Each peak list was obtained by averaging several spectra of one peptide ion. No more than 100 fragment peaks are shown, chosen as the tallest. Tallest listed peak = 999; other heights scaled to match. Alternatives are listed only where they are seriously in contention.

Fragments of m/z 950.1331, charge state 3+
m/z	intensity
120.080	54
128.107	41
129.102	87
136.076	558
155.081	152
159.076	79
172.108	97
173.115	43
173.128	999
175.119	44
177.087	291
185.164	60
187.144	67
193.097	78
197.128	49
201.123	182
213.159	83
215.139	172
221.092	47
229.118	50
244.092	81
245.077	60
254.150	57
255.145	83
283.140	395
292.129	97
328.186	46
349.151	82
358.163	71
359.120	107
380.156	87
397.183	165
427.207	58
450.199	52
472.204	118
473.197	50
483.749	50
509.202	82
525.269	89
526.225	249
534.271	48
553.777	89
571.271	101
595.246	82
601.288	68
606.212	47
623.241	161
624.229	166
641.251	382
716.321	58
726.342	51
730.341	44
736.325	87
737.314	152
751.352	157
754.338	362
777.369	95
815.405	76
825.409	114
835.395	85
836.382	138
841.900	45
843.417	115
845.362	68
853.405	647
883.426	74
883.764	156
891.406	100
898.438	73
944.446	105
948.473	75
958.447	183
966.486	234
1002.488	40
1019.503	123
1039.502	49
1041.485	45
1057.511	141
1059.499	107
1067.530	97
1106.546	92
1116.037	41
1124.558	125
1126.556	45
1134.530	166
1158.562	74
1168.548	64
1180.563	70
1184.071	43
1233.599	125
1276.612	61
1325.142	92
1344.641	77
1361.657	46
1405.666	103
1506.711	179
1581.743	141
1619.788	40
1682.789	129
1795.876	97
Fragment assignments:
- a2, 173.13
- imm. Y, 136.08
- internal PGQ, 283.14
- internal PGQNED, 641.25
- y2, 177.09
- internal PGQNE, 526.23
- b2, 201.12
- y13-H2O, 1506.71
- y10, 1134.53
- internal PGQN, 397.18
- y24 3+ M+1, 883.76
- y14, 1581.74
- y15, 1682.79
- y11, 1233.60
- y9, 1019.50
- internal NEDL, 472.20
- internal NED, 359.12
- y8, 891.41
- y16, 1795.88
- y7, 777.37
- internal GYQ, 349.15
- y2-H2O, 159.08
- y12-NH3, 1344.64
- y24 3+, 883.43
- y16 2+, 898.44
- internal EDL, 358.16
- internal TGYQ, 450.20
- b7, 726.34
- internal NKDD, 473.20
- y12, 1361.66
- internal DLV, 328.19
- y15 2+, 841.90
- y20 2+, 1126.56
Match: SLPGQNEDLVLTGYQVDKNKDDELTG
Est. probability: 99%
PTMs: none
Elemental formula: C121H194N32O47
Calculated mass: 2847.3774 Da
Order not fixed by the main ion series: S1-L2, P3-N6, D8-V10, G13-Y14, K20-L24, T25-G26

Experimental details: Organism(s): Homo sapiens. Fragmentation method: HCD.